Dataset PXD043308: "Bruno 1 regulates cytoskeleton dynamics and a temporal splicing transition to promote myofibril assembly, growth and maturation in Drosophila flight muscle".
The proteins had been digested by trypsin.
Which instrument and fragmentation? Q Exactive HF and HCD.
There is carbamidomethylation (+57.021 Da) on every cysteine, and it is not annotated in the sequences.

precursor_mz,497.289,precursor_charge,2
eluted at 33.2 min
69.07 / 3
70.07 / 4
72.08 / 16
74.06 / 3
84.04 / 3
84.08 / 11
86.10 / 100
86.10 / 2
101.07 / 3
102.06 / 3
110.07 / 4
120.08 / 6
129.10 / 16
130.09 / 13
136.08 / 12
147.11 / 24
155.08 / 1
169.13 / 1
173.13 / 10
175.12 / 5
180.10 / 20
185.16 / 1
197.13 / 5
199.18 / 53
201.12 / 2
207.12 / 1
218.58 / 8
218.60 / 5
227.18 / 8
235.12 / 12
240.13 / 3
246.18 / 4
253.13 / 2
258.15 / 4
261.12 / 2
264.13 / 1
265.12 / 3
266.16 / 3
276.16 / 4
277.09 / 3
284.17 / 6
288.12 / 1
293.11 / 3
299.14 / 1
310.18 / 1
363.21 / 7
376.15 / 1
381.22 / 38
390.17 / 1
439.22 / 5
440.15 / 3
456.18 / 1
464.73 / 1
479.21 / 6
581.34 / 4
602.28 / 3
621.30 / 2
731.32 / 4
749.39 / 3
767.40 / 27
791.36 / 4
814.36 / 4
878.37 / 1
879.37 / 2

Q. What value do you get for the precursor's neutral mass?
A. 992.563 Da, from (m/z − 1.00728) × 2.

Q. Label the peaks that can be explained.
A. 70.07 Imm-P, 72.08 Imm-V, 74.06 Imm-T, 84.04 Imm-E-H2O, 84.08 Imm-K-NH3, 86.10 Imm-L/I, 102.06 Imm-E, 110.07 Imm-H, 129.10 y1-H2O+, 130.09 y1-NH3+, 147.11 y1+, 169.13 internal-VP-CO, 173.13 internal-TV-CO, 197.13 internal-VP, 199.18 a2+, 201.12 internal-TV, 207.12 internal-PH-CO, 227.18 b2+, 235.12 internal-PH, 266.16 y2-H2O+, 284.17 y2+, 288.12 internal-GET, 363.21 y3-H2O+, 381.22 y3+, 581.34 y5+, 749.39 y7-H2O+, 767.40 y7+

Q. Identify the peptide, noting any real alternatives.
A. LIGETVPHK
ID confidence: very strong
Probably mixed in: IM[+15.9949]EYYEK, 2+, precursor 496.23. Ions: 261.12 b2+, 276.16 y2+, 390.17 b3+, 439.22 y3+, 602.28 y4+, 731.32 y5+